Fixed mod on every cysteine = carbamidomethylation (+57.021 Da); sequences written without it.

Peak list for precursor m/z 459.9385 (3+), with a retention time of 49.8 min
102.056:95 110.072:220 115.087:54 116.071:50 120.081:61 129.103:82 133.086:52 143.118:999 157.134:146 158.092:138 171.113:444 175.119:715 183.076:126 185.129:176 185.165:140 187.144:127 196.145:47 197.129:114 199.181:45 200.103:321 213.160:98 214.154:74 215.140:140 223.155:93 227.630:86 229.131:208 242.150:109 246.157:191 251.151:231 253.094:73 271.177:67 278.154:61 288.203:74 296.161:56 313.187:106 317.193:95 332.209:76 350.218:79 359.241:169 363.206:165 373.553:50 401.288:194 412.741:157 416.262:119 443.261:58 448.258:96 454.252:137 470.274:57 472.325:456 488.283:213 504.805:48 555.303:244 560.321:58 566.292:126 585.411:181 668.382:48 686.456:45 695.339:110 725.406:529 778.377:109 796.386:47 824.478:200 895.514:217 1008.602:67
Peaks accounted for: 110.072 = immonium H, 143.118 = a_2, 157.134 = int(LA-CO), 158.092 = y_1-NH3, 171.113 = b_2, 175.119 = y_1, 185.129 = int(LA), 187.144 = int(LT-CO), 197.129 = int(LT-H2O), 200.103 = int(AQ), 214.154 = a_3, 215.140 = int(LT), 227.630 = y_4 2+, 229.131 = y_2-NH3, 242.150 = b_3, 246.157 = y_2, 278.154 = y_5 2+, 313.187 = int(LAQ), 317.193 = y_3, 363.206 = y_7 2+, 412.741 = y_8 2+, 448.258 = y_9 2+, 454.252 = y_4, 504.805 = y_10 2+, 555.303 = y_5, 560.321 = y_11-NH3 2+, 668.382 = y_6, 725.406 = y_7, 824.478 = y_8, 895.514 = y_9, 1008.602 = y_10
Likeliest peptide: GLAQLAVGLTHAAR
Reliability: near certain, 99%
Modified residues: none; Elemental formula: C60H104N20O17; Error: +3.5 ppm; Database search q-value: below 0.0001; From protein: DUF309 domain-containing protein (OGH68_33105, A0ABY6IFL6); Species: Streptomyces peucetius

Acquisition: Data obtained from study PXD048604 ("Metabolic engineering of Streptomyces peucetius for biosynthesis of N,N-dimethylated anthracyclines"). organism=Streptomyces peucetius subsp. caesius. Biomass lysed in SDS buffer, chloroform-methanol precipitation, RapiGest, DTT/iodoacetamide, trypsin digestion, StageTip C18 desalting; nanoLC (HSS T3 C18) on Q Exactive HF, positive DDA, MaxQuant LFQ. The protease here was trypsin. Instrument: Q Exactive HF (fragmentation by HCD).